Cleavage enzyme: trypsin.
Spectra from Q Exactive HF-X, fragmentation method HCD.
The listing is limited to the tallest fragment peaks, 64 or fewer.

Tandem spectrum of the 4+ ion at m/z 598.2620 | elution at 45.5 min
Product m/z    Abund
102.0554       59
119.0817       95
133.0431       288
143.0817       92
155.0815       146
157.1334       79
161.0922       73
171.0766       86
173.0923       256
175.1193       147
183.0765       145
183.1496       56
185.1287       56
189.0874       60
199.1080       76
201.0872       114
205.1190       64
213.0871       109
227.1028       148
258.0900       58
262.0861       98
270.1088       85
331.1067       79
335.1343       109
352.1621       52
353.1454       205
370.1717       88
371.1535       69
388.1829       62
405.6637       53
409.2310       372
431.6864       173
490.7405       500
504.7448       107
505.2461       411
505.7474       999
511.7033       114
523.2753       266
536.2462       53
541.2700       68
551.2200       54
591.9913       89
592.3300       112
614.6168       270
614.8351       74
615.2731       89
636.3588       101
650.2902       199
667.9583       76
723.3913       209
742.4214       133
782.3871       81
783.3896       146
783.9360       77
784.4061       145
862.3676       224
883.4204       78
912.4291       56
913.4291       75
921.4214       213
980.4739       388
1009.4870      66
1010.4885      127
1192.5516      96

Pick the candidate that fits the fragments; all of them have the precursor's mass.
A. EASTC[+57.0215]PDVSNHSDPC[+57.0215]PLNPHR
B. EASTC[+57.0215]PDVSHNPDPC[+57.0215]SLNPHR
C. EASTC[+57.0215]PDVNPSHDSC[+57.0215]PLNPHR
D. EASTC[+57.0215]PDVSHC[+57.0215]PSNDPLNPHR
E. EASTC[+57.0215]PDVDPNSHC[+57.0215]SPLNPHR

Choice B, EASTC[+57.0215]PDVSHNPDPC[+57.0215]SLNPHR.

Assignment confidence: 99%
Labelled peaks: 175.1193 = y1; 409.2310 = y3; 205.1190 = y3^2+; 523.2753 = y4; 636.3588 = y5; 723.3913 = y6; 883.4204 = y7; 980.4739 = y8; 490.7405 = y8^2+; 1192.5516 = y10; 921.4214 = y16^2+; 614.6168 = y16^3+; 667.9583 = y17^3+; 201.0872 = b2; 183.0765 = b2-H2O; 270.1088 = b3-H2O; 371.1535 = b4-H2O; 102.0554 = a1; 173.0923 = a2; 536.2462 = int PDVSH; 650.2902 = int PDVSHN; 133.0431 = imm C(cam)